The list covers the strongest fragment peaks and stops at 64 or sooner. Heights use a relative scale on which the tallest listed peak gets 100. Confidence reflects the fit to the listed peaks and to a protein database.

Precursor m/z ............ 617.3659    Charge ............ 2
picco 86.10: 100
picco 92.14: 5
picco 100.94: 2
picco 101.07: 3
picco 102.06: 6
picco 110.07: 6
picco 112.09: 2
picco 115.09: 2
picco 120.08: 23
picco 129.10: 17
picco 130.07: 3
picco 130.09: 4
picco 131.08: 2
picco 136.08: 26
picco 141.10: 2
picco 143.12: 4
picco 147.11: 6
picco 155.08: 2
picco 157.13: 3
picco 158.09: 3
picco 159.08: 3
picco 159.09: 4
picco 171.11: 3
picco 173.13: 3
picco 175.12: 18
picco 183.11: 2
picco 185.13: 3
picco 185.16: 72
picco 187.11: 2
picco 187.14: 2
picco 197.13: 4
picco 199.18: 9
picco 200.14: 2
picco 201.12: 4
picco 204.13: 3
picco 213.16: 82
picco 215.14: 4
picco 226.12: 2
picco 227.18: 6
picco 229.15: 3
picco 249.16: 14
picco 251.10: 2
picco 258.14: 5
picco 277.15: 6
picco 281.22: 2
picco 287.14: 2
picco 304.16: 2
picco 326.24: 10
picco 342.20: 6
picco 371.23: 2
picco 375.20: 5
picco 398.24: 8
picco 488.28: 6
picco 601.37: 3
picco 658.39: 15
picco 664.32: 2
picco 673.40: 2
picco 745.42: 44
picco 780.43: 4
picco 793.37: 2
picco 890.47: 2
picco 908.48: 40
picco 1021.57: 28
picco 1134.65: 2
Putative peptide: VLLYSGLLAER [confident]
PTMs: none; Molecular formula: C57H96N14O16; Monoisotopic mass: 1232.7129 Da; Error: +3.5 ppm; Matched intensity: 79%; Cleavages seen: 10 of 10; Measured neutral mass: 1232.717 Da; Residues whose order the peaks leave open: none
Explained peaks: 86.10 imm L/I; 102.06 imm E; 112.09 imm R-NH3; 136.08 imm Y; 143.12 int. GL-CO; 157.13 int. LA-CO; 158.09 y(1)-NH3; 171.11 int. GL; 175.12 y(1); 185.13 int. LA; 185.16 a(2); 199.18 int. LL-CO; 213.16 b(2); 227.18 int. LL; 249.16 int. LY-CO; 251.10 int. YS; 258.14 int. SGL; 277.15 int. LY; 287.14 y(2)-NH3; 304.16 y(2); 326.24 b(3); 371.23 int. SGLL; 375.20 y(3); 488.28 y(4); 601.37 y(5); 658.39 y(6); 745.42 y(7); 890.47 y(8)-H2O; 908.48 y(8); 1021.57 y(9); 1134.65 y(10)

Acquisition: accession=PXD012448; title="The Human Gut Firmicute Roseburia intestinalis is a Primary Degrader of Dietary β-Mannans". Taxon: Roseburia intestinalis L1-82. Mid-exponential cultures; bead-beating lysis, TCA precipitation, SDS-PAGE cut into five slices, in-gel tryptic digestion, C18 ZipTip desalting; nanoLC-MS/MS on Q Exactive; MaxQuant label-free quantification. Proteins were proteolysed with trypsin. Mass spectrometer Q Exactive, fragmentation HCD.